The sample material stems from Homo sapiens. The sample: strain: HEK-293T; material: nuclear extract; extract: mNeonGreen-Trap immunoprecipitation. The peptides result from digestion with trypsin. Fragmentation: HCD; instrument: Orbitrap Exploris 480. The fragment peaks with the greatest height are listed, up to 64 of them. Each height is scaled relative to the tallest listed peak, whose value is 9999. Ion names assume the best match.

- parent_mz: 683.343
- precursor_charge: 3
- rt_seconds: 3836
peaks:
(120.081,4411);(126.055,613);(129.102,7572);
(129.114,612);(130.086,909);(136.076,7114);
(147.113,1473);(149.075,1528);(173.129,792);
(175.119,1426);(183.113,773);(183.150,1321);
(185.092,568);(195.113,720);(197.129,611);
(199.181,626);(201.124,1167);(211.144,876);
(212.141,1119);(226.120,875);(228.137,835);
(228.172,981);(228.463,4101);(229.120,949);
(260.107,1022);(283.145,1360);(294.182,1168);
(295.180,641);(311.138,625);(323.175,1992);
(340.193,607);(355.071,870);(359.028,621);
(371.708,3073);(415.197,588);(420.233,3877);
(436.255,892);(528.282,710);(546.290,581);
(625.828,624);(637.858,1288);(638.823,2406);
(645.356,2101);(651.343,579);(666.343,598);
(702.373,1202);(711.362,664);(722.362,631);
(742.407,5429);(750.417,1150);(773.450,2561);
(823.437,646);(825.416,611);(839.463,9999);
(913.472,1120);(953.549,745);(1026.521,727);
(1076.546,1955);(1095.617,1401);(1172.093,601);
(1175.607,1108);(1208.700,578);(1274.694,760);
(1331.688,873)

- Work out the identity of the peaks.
  m/z 129.10: y1-H2O
m/z 136.08: imm(Y)
m/z 120.08: imm(F)
m/z 1076.55: y8
m/z 147.11: y1
m/z 294.18: y2
m/z 750.42: y6
m/z 913.47: y7
m/z 1175.61: y9
m/z 260.11: b2
m/z 130.09: y1-NH3
m/z 1331.69: y11
m/z 1274.69: y10
m/z 666.34: y11++
m/z 651.34: y5

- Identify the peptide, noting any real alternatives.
  MQTENLGVVYYVNKDFK
Probability: 99%
Probably mixed in: VKPTFSLPPQLPPPVNTSK [z=3] - b2 228.17, y6 645.36, y7 742.41, y8 839.46, b10 1095.62, b11 1208.70